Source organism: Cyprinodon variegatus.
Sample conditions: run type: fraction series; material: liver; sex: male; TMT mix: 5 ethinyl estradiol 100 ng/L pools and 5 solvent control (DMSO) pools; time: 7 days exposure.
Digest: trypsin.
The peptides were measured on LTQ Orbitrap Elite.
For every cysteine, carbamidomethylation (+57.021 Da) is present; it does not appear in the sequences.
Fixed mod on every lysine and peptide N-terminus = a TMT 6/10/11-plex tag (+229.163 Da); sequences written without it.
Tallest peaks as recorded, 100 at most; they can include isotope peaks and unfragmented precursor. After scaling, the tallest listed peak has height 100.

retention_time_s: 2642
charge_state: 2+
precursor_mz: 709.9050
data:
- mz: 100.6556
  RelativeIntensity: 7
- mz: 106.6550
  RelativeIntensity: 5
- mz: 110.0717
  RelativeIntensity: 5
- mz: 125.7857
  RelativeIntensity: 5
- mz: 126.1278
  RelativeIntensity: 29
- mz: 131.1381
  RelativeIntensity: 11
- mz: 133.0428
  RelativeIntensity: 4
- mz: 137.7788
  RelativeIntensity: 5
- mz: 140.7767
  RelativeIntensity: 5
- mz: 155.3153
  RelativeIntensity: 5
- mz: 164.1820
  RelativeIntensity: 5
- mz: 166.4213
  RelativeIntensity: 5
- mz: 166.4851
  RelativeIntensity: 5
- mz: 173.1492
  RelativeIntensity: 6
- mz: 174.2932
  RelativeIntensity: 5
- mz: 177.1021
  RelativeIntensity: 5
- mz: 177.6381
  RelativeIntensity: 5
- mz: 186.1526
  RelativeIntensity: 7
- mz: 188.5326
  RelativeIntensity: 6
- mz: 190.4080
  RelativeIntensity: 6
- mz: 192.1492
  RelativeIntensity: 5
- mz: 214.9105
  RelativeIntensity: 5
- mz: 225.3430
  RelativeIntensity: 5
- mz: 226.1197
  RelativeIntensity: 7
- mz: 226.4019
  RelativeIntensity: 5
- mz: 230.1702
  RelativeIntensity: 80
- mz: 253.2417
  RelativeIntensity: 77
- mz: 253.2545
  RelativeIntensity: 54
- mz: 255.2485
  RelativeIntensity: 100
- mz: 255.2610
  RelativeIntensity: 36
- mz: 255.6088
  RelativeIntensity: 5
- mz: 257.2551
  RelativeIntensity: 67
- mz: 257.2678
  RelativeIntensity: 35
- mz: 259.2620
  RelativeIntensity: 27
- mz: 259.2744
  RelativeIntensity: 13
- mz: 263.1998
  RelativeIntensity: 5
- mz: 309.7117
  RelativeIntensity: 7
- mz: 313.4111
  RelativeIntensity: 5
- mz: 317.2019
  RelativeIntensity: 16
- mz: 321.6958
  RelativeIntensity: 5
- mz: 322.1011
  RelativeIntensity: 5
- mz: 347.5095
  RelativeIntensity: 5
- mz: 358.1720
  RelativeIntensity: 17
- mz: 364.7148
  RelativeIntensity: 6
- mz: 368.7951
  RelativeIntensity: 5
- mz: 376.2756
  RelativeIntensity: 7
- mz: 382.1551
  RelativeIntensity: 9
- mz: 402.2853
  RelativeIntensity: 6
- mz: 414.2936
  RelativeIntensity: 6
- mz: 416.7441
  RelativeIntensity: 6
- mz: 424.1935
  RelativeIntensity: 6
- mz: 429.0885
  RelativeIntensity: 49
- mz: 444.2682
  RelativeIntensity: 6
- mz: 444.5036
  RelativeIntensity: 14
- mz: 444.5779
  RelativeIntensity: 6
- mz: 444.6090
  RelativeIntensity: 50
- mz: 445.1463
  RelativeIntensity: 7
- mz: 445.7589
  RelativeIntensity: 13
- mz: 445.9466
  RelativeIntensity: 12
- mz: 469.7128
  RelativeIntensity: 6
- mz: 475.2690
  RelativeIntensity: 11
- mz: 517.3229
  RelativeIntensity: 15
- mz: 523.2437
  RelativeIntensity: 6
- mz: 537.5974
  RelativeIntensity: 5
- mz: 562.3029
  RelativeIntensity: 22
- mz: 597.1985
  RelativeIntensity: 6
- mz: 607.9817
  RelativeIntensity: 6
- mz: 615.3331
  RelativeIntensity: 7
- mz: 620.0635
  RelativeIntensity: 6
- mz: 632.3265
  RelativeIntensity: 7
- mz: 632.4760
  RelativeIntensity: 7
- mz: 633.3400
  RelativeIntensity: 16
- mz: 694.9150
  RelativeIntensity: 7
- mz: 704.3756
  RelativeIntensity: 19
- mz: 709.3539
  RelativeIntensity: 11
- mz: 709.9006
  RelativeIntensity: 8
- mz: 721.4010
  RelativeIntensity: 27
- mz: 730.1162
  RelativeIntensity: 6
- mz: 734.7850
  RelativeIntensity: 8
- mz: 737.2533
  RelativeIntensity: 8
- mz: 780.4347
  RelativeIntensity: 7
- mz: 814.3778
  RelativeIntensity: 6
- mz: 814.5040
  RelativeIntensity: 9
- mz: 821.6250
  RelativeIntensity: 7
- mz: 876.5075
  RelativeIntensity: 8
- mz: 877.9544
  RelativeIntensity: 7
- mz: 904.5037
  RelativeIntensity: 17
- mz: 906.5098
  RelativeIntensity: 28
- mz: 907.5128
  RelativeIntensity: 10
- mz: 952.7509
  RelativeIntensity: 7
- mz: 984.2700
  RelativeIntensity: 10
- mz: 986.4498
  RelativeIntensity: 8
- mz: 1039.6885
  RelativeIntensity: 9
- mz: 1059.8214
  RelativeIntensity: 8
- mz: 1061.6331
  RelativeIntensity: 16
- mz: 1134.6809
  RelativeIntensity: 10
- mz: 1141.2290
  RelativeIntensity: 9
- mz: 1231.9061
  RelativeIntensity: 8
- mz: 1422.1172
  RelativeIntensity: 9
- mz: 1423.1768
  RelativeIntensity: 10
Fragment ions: 358.1720 is y3, 317.2019 is b1, 475.2690 is b3, 562.3029 is b4, 633.3400 is b5, 704.3756 is b6, 1061.6331 is b7, 615.3331 is b5-H2O, 709.9006 is parent++, 230.1702 is whole tag, 126.1278 is reporter, 131.1381 is reporter
Best candidate: SSASAAKPQN (prob. 70%) / something unlisted (prob. 30%)
Observed mass: 1417.795 Da